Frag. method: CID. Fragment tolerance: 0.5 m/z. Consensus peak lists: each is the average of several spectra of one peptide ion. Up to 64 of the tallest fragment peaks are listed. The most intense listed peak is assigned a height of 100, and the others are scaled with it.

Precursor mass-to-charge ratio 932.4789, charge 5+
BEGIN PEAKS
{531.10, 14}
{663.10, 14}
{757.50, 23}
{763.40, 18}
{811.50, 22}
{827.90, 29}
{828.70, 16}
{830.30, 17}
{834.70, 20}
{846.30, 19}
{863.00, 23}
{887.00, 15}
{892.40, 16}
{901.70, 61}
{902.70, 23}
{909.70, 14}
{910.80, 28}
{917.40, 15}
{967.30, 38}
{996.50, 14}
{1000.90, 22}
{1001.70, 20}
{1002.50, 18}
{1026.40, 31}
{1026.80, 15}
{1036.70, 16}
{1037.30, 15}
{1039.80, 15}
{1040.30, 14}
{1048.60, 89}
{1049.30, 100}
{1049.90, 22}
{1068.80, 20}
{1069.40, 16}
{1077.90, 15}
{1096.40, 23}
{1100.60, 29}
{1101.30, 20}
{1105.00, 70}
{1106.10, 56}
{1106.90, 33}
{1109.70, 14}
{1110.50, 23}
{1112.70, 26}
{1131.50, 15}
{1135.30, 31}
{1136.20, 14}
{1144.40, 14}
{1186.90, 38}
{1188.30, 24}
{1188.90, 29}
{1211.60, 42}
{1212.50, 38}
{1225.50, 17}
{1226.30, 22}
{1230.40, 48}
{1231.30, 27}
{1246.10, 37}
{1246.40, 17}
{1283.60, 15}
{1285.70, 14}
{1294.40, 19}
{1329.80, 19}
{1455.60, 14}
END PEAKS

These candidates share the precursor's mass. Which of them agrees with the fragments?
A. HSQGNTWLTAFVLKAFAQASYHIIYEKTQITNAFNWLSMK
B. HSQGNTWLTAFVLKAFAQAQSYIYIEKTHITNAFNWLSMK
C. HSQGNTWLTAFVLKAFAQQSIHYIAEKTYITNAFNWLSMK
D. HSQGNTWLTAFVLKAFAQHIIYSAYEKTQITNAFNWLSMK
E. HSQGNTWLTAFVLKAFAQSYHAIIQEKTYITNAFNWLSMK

Choice B, HSQGNTWLTAFVLKAFAQAQSYIYIEKTHITNAFNWLSMK. b and y ions with a match: 25 for A, 34 for B, 20 for C, 21 for D and 25 for E.

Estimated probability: 99%
Labelled peaks:
- y8, 996.50
- y9, 1110.50
- y10, 1211.60
- y16++, 967.30
- y17++, 1048.60
- y18++, 1105.00
- y19++, 1186.90
- y20++, 1230.40
- y22++, 1329.80
- y22+++, 887.00
- y27+++, 1068.80
- y32+++, 1246.10
- y33+++, 1283.60
- b10, 1096.40
- b13, 1455.60
- b15++, 827.90
- b16++, 901.70
- b18++, 1000.90
- b19++, 1036.70
- b20++, 1100.60
- b21-H2O++, 1135.30
- b11-H2O or b22++, 1225.50
- y21++ or b34+++, 1294.40
- y10 iso1, 1212.50